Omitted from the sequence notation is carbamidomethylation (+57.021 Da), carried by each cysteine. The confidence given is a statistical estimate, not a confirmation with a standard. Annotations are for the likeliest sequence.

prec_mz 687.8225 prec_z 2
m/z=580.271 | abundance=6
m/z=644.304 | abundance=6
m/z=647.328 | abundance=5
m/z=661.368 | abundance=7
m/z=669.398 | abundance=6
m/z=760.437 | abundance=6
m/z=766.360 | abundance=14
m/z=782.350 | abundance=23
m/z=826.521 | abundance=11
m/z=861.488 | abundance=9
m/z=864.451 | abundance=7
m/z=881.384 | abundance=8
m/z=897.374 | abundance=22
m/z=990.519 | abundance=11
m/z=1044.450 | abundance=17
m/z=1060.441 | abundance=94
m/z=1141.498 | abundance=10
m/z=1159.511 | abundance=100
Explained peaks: 580.271: y4, 782.350: y5 +W[Oxidation], 897.374: y6 +D, 1060.441: y7 +Y, 1159.511: y8 +V, 644.304: y9(2+) +K, 1141.498: y8-18
Putative peptide: SKVYDW[Oxidation]FEER (medium, 75%) / other (very low, 25%)
Precursor neutral mass: 1373.630 Da

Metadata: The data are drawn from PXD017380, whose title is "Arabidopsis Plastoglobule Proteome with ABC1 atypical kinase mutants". Taxon: Arabidopsis thaliana. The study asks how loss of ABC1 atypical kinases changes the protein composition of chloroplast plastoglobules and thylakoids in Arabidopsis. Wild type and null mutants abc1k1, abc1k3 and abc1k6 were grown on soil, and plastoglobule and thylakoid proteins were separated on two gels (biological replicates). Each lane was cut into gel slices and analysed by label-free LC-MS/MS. Sample conditions: strain: Col-0; time: 2.5 weeks growth; medium: soil, 16 hour photoperiod. The proteins had been digested by trypsin. The instrument in this experiment was Q Exactive.